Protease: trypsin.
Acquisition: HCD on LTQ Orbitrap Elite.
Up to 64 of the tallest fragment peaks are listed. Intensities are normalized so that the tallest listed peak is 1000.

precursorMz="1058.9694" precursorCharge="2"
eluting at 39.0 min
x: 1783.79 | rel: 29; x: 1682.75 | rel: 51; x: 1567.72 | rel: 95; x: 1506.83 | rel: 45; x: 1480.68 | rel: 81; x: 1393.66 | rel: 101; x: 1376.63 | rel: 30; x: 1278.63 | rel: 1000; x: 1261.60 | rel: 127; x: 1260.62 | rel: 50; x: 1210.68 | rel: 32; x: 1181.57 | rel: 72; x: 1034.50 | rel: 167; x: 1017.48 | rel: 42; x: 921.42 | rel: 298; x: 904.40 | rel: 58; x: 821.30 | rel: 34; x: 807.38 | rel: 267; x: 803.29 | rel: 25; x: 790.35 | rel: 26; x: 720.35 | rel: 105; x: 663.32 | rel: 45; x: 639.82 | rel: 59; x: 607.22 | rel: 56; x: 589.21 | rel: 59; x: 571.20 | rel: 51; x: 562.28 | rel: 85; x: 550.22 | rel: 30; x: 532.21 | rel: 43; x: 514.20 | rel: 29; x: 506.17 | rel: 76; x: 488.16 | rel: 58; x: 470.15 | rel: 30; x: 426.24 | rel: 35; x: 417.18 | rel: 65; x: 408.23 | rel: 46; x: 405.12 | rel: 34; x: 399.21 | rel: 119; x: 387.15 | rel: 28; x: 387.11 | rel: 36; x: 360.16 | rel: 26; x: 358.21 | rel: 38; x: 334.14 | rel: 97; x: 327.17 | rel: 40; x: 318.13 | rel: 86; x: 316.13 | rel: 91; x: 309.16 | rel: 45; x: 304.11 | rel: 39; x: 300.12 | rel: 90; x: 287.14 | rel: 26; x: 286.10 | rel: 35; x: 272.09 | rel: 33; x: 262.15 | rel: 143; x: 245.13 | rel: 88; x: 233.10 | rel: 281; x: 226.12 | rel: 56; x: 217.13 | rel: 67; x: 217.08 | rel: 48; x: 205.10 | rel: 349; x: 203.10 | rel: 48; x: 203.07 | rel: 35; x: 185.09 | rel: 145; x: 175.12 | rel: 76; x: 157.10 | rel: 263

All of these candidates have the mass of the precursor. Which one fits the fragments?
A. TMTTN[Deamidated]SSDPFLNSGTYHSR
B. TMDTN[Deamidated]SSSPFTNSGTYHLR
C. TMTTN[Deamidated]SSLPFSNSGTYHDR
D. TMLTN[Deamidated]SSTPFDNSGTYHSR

Best fit: A
The b and y ion matches total 20 for A, 2 for B, 9 for C and 9 for D.

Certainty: very strong, 99%
Peak annotations: 175.12: y1, 185.09: internal TT-H2O, 203.07: internal N[Deamidated]S, 203.10: internal TT, 205.10: a2, 217.08: internal TN[Deamidated], 217.13: internal PF-CO, 233.10: b2, 245.13: internal PF, 262.15: y2, 286.10: internal TN[Deamidated]S-H2O, 300.12: internal SDP, 304.11: internal TN[Deamidated]S, 316.13: b3-H2O, 318.13: internal TTN[Deamidated], 334.14: b3, 358.21: internal PFL, 360.16: internal DPF, 387.15: internal SSDP, 399.21: y3, 417.18: b4-H2O, 532.21: b5-H2O, 550.22: b5, 562.28: y4, 639.82: y11(2+), 663.32: y5, 720.35: y6, 790.35: y7-NH3, 807.38: y7, 821.30: b8-H2O, 904.40: y8-NH3, 921.42: y8, 1017.48: y9-NH3, 1034.50: y9, 1181.57: y10, 1260.62: y11-H2O, 1261.60: y11-NH3, 1278.63: y11, 1376.63: y12-NH3, 1393.66: y12, 1480.68: y13, 1567.72: y14, 1682.75: y15, 1783.79: y16